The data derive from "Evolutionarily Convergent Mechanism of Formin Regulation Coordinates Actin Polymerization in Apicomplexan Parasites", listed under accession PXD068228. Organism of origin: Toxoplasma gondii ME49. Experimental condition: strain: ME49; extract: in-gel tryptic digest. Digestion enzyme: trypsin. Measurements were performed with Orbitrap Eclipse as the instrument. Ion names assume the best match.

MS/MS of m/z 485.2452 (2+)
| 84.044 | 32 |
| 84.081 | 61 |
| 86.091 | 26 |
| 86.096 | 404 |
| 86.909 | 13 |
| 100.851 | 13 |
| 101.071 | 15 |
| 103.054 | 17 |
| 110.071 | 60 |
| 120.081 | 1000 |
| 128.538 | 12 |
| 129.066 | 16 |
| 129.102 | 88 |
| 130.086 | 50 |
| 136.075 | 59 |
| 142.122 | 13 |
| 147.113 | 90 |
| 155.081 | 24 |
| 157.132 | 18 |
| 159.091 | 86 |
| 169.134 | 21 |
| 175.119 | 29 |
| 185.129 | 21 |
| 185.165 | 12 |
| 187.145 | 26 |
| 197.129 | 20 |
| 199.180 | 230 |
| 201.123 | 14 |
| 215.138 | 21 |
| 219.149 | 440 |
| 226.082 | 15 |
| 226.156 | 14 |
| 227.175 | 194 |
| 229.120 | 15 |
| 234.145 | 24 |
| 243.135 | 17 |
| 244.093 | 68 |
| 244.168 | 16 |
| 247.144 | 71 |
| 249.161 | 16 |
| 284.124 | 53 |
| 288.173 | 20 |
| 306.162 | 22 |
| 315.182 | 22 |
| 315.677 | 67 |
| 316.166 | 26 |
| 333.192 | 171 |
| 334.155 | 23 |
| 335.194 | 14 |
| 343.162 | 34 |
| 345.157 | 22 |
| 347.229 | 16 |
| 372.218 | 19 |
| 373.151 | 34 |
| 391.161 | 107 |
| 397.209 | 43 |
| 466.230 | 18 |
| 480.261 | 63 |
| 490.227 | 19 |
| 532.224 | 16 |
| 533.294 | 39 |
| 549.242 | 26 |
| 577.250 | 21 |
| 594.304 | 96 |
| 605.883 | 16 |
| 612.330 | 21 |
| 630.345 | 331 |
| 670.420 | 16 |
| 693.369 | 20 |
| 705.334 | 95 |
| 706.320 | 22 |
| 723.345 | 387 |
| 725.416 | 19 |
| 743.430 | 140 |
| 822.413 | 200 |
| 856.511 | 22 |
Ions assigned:
m/z 84.044: immonium E-18
m/z 84.081: immonium K-17
m/z 120.081: immonium F
m/z 129.102: y1-18
m/z 130.086: y1-17
m/z 147.113: y1
m/z 159.091: immonium W
m/z 201.123: int VE-28
m/z 219.149: a2
m/z 226.082: int EN-18
m/z 229.120: int VE
m/z 244.093: int EN
m/z 247.144: b2
m/z 306.162: int FW-28
m/z 315.182: y2-18
m/z 316.166: y2-17
m/z 333.192: y2
m/z 334.155: int FW
m/z 343.162: int VEN
m/z 373.151: int ENF-18
m/z 391.161: int ENF
m/z 480.261: y3
m/z 490.227: b4
m/z 594.304: y4
m/z 705.334: y5-18
m/z 706.320: y5-17
m/z 723.345: y5
m/z 822.413: y6
Candidate peptides:
  FVENFWK | confident
Chemical formula: C49H64N10O11
Calculated mass: 968.4756 Da
Matched intensity: 59%
Backbone bonds with an ion: 6 of 6
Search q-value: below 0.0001
Probably co-isolated: LLLPGELSK/2 at m/z 485.30, with b2 227.175, y2 234.145, y3 347.229, y5 533.294, y6 630.345, y7 743.430, y8 856.511